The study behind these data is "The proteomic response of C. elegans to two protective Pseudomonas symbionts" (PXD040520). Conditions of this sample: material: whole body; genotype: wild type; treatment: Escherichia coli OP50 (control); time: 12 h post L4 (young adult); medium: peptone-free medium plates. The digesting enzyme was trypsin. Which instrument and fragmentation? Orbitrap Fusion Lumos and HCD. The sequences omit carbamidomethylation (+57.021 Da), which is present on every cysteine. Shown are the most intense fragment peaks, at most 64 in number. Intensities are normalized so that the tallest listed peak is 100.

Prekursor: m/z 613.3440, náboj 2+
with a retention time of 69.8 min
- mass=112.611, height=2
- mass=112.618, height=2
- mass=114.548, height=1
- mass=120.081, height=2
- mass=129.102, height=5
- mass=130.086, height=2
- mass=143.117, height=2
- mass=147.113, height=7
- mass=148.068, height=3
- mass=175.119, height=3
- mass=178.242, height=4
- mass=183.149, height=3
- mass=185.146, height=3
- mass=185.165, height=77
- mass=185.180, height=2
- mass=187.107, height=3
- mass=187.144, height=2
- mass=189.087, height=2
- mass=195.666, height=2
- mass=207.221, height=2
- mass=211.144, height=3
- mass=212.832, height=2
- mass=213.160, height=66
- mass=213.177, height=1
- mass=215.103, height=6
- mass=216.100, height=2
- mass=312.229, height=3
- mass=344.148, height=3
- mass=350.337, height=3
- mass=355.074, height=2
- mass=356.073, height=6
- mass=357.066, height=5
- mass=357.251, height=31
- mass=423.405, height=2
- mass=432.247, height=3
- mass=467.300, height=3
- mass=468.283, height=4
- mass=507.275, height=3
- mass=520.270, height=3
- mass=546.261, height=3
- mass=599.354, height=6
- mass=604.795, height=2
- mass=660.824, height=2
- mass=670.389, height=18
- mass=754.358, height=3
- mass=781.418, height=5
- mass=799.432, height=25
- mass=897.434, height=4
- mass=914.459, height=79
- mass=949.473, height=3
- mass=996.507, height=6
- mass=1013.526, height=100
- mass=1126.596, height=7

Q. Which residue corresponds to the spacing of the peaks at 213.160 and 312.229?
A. The interval measures 99.069 and matches valine (V), residue mass 99.068.

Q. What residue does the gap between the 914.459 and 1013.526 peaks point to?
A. The two peaks differ by 99.067; this matches valine (V), residue mass 99.068.

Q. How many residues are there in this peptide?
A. Length: 11 residues.

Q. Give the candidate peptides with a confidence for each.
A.
1. VLVDEANQPLK - 99%

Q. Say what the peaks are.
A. y1-H2O (129.102); y1-NH3 (130.086); y1 (147.113); int PL-CO (183.149); a2 (185.165); int VD-CO (187.107); int PL (211.144); b2 (213.160); int VD (215.103); b3 (312.229); int VDE (344.148); y3 (357.251); y4-H2O (467.300); y4-NH3 (468.283); y5 (599.354); y6 (670.389); y7-H2O (781.418); y7 (799.432); y8-NH3 (897.434); y8 (914.459); b9-NH3 (949.473); y9-NH3 (996.507); y9 (1013.526)

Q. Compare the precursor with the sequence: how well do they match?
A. The theoretical value, m/z 613.3430, yields a relative error of +1.7 ppm.

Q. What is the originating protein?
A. Aquaporin-9 (aqp-7, A0A6V7QYI0), residues 287 to 297.